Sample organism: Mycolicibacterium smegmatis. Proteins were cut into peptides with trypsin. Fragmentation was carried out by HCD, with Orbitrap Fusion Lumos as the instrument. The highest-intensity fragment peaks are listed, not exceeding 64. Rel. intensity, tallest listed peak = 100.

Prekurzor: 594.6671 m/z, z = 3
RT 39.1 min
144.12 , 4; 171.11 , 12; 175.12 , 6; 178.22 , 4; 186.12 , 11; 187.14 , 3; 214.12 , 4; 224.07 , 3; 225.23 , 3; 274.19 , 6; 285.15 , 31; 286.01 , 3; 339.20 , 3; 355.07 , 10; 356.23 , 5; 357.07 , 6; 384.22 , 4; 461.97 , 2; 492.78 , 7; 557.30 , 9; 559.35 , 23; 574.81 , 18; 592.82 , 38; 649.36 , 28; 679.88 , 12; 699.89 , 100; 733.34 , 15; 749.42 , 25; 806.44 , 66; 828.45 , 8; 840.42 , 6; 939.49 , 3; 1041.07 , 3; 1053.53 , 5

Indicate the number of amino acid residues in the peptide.
Length: 17 residues.

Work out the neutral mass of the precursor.
A neutral mass of 1780.979 Da follows from (m/z − 1.00728) × 3.

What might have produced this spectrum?
GINVTLAERGPDGTLIR 0.99

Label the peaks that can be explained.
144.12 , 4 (?); 171.11 , 12 (b2); 175.12 , 6 (y1); 178.22 , 4 (?); 186.12 , 11 (internal NV-CO); 187.14 , 3 (?); 214.12 , 4 (internal NV); 224.07 , 3 (?); 225.23 , 3 (?); 274.19 , 6 (?); 285.15 , 31 (b3); 286.01 , 3 (?); 339.20 , 3 (?); 355.07 , 10 (?); 356.23 , 5 (a4); 357.07 , 6 (?); 384.22 , 4 (b4); 461.97 , 2 (?); 492.78 , 7 (y9²⁺); 557.30 , 9 (y10²⁺); 559.35 , 23 (y5); 574.81 , 18 (?); 592.82 , 38 (y11²⁺); 649.36 , 28 (y12²⁺); 679.88 , 12 (?); 699.89 , 100 (y13²⁺); 733.34 , 15 (?); 749.42 , 25 (y14²⁺); 806.44 , 66 (y15²⁺); 828.45 , 8 (y8); 840.42 , 6 (?); 939.49 , 3 (?); 1041.07 , 3 (?); 1053.53 , 5 (?)

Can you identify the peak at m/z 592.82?
The peak at m/z 592.82 comes from y11²⁺, that is, the last 11 residues (AERGPDGTLIR), charge 2+.